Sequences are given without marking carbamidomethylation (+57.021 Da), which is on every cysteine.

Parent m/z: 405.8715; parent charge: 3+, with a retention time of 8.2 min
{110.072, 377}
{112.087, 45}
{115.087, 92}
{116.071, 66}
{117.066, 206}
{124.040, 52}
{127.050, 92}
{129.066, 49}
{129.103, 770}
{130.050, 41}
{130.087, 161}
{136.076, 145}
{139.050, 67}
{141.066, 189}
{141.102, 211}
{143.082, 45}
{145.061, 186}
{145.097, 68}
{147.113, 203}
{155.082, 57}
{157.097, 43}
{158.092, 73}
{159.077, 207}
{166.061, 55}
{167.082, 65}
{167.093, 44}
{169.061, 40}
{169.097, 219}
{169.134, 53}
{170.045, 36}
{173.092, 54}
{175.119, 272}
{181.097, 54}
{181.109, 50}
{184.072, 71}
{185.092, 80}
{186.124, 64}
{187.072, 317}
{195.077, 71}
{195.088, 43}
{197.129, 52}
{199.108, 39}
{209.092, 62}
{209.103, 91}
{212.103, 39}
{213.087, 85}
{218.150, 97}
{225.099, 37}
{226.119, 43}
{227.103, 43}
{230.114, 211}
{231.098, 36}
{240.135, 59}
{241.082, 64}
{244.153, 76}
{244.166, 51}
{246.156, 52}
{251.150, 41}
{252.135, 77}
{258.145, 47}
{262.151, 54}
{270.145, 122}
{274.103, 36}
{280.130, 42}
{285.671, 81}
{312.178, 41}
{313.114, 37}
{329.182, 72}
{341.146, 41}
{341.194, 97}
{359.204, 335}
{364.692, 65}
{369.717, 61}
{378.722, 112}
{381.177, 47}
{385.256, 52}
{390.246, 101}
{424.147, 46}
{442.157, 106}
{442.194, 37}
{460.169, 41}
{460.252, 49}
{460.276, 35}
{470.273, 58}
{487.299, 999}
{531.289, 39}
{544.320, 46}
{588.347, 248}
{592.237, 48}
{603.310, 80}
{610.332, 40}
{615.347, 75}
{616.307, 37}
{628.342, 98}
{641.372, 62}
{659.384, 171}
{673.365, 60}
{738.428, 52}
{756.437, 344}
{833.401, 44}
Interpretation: GSGEEPATPSRK (99%)
Elemental formula: C49H82N16O20
Calculated mass: 1214.5891 Da
Matched intensity: 44%
Cleavages seen: 7 of 11
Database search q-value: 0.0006
Protein match: Ran GTPase-activating protein 1 (Rangap1, P46061)
Precursor neutral mass: 1214.593 Da
Order not shown by the fragments: G1-S2, G3-E5, S10-R11
Fragment assignments: y1 147.113, y3 390.246, y4 487.299, y4²⁺ 244.153, y5 588.347, y6 659.384, y7 756.437, y7²⁺ 378.722, b2 145.061, b5 460.169, y1-H2O 129.103, y1-NH3 130.087, y4-NH3 470.273, y5-H2O²⁺ 285.671, y6-H2O 641.372, y7-H2O 738.428, y7-H2O²⁺ 369.717, b2-H2O 127.050, b3-H2O 184.072, b4-H2O 313.114, b5-H2O 442.157, a2 117.066, internal-PAT-H2O 252.135, internal-PAT 270.145, internal-SGE 274.103, internal-PSR 341.194, internal-PATPSR 610.332, imm R-NH3 112.087

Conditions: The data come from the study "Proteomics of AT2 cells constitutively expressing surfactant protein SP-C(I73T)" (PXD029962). The sample was taken from Mus musculus. Recorded for this sample: strain: C57BL/6J; material: isolated lung alveolar type 2 cells; genotype: wild type (WT/CreERT). Enzymatic digestion was performed using trypsin. The fragmentation method was HCD, and the measurements were made on Q Exactive HF.